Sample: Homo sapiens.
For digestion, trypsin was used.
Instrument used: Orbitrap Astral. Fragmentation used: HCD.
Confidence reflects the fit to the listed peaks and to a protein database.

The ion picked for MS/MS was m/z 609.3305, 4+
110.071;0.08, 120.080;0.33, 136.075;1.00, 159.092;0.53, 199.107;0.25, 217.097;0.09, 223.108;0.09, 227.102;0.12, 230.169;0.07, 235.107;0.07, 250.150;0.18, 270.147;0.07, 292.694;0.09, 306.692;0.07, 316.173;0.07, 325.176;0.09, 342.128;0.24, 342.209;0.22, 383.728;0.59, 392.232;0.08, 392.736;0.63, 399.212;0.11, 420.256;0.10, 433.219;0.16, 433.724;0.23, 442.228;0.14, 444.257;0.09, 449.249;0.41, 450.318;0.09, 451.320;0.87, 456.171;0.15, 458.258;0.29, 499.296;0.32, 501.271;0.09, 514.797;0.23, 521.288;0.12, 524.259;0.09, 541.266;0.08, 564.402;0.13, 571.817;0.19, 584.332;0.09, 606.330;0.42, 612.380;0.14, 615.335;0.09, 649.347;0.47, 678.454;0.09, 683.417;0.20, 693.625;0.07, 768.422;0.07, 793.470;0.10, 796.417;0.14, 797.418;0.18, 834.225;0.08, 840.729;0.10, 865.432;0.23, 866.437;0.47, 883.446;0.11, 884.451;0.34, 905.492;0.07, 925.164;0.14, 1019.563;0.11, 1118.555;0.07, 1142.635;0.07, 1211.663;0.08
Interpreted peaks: Imm-H at 110.071, Imm-W at 159.092, int. PE-28 at 199.107, int. PE at 227.102, b2^2+ at 250.150, b3^2+ at 306.692, int. PED at 342.128, b4^2+ at 342.209, b5-18^2+ at 383.728, b5^2+ at 392.736, b6-18^2+ at 449.249, y1 at 451.320, int. PEDN at 456.171, b6^2+ at 458.258, b2 at 499.296, b7^2+ at 514.797, y2 at 564.402, b8^2+ at 571.817, b9-18^2+ at 606.330, b3 at 612.380, b9^2+ at 615.335, y3 at 678.454, b4 at 683.417, y4 at 793.470, y5-17 at 905.492, y6 at 1019.563, b8 at 1142.635, b9-18 at 1211.663
Leading candidate: [TMTpro]-GHLATMLNSWPEDNIK[TMTpro] - 99%
Elemental formula: C96[13C]14H174N24[15N]4O31S | Calculated monoisotopic mass: 2433.2972 Da | Mass error: -1.8 ppm | Bonds covered: 13 of 15 | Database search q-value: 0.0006 | Protein's organism: Homo sapiens | Measured neutral mass: 2433.293 Da | Stretches of unproven order: G1-H2, P11-E12